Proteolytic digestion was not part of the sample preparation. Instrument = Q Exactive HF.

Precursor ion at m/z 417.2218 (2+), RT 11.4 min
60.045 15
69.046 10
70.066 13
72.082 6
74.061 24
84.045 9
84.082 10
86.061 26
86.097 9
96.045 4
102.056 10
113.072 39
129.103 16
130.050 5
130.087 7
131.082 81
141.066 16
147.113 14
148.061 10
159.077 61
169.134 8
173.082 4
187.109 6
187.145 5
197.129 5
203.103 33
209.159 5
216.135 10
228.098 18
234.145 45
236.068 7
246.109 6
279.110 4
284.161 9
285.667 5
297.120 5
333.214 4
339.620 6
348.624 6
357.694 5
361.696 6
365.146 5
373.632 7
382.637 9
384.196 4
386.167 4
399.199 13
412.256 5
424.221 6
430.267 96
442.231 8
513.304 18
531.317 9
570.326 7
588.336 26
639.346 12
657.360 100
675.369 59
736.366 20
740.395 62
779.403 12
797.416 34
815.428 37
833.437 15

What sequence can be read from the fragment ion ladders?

A precursor at m/z 417.2218 with charge 2+ means a neutral mass of 832.429 Da.

The y-ion series, read from the C-terminus, with a start of 19.018 (water plus a proton):
y1 147.113: +128.095 = K
y2 234.145: +87.032 = S
y3 333.214: +99.069 = V
y4 430.267: +97.053 = P
y5 531.317: +101.050 = T
y6 588.336: +57.019 = G
y7 675.369: +87.033 = S
MH+ exceeds the last y ion by 158.07, corresponding to possibly A + S, or G + T (order not shown)

b fragments, read from the N-terminus, starting with one proton (1.007):
b2 159.077: +158.070 = possibly A + S, or G + T (order not shown)
b3 246.109: +87.032 = S

Result: {158.070}SGTPVSK, incomplete where a mass is shown.

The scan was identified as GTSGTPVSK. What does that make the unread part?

158.070: GT, 158.069 by calculation
The whole peptide comes to 832.429 Da, against 832.429 measured.

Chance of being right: 99%
Marked peaks: [(147.113, "y1+"), (234.145, "y2+"), (333.214, "y3+"), (430.267, "y4+"), (531.317, "y5+"), (588.336, "y6+"), (675.369, "y7+"), (159.077, "b2+"), (246.109, "b3+"), (129.103, "y1-H2O+"), (130.087, "y1-NH3+"), (216.135, "y2-H2O+"), (412.256, "y4-H2O+"), (513.304, "y5-H2O+"), (570.326, "y6-H2O+"), (285.667, "y6-H2O++"), (657.360, "y7-H2O+"), (141.066, "b2-H2O+"), (228.098, "b3-H2O+"), (386.167, "b5-H2O+"), (131.082, "a2+"), (833.437, "precursor+"), (169.134, "int(PV-CO)"), (187.109, "int(VS)"), (197.129, "int(PV)"), (284.161, "int(PVS)"), (60.045, "S immonium"), (70.066, "P immonium"), (72.082, "V immonium"), (74.061, "T immonium"), (84.082, "K-NH3 immonium")]